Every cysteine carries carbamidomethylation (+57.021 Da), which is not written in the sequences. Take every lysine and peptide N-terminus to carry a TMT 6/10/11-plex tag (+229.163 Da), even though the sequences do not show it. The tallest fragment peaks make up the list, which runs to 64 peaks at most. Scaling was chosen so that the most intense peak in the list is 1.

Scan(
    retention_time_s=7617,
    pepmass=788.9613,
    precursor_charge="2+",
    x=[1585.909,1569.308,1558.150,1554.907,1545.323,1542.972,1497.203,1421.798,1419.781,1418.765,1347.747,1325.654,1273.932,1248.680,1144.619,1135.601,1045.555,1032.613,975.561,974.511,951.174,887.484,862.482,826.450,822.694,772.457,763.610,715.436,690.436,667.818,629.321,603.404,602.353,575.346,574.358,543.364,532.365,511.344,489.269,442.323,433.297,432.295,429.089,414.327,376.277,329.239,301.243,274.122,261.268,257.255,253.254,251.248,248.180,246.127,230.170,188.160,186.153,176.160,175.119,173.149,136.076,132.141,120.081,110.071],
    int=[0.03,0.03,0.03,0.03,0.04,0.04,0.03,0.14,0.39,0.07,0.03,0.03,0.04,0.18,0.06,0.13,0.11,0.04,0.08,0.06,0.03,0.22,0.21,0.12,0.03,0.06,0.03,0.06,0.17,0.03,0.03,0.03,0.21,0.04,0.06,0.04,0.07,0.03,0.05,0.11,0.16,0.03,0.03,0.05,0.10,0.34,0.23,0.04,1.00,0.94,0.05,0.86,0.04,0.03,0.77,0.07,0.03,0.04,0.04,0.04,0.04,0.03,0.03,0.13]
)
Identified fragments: intact tag = 230.17 | a1 = 301.24 | b1 = 329.24 | y1 = 376.28 | a2 = 414.33 | y2 = 433.30 | b2 = 442.32 | y3 = 532.37 | a3 = 574.36 | b3 = 602.35 | y4 = 603.40 | y5 = 690.44 | b4 = 715.44 | b5 = 772.46 | y7 = 862.48 | b6 = 887.48 | b7 = 974.51 | y8 = 975.56 | b8 = 1045.56 | y9 = 1135.60 | b9 = 1144.62 | y10 = 1248.68
Plausible peptides:
  VICLGDSAVGK, probability 0.99
Formula: C63[13C]8H123N15[15N]2O20S
Calculated mass: 1575.9060 Da
Matched intensity: 42%
Bonds covered: 10 of 10
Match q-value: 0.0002
Protein's organism: Mytilus galloprovincialis

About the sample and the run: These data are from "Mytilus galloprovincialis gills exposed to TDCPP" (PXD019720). Biological source: Mytilus galloprovincialis. Experimental condition: run type: fraction series; material: gills; mixed conditions: control, solvent control (acetone) and TDCPP 10 µg/L at 7 and 28 days; extract: high pH reversed-phase peptide fraction; fraction: fraction 6. For digestion, trypsin was used. Instrument | LTQ Orbitrap Elite.